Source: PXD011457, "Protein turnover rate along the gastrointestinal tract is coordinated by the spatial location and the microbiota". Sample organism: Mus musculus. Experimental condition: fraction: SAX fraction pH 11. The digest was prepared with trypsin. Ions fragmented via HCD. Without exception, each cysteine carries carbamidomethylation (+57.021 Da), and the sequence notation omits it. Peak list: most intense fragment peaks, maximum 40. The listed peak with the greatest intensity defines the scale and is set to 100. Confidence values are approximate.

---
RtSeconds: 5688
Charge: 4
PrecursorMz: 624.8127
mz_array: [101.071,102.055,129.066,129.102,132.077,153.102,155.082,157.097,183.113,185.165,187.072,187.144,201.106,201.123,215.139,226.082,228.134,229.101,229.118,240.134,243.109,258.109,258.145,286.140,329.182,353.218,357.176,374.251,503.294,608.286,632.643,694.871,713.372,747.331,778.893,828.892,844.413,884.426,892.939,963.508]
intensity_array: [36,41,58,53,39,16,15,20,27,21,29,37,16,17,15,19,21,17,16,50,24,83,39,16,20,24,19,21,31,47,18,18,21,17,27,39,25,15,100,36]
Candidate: AGEVINQPMMMAARQLHDEARK, probability 0.90
Modifications: none
Chemical formula: C103H174N34O32S3
Precursor error: +0.9 ppm
Matched intensity: 47%
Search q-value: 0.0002
Protein match: Vinculin (Vcl, Q64727)
Species: Mus musculus
Measured neutral mass: 2495.222 Da
Residues whose order the peaks leave open: A1-G2, I5-Q7, M11-D18, A20-K22
Annotation:
101.071	a2
102.055	imm. E
129.066	b2
129.102	y1-H2O
258.109	b3
286.140	internal-GEV
329.182	a4
357.176	b4
374.251	y3
503.294	y4
713.372	y12^2
778.893	y13^2
844.413	y14^2
884.426	y15-NH3^2
892.939	y15^2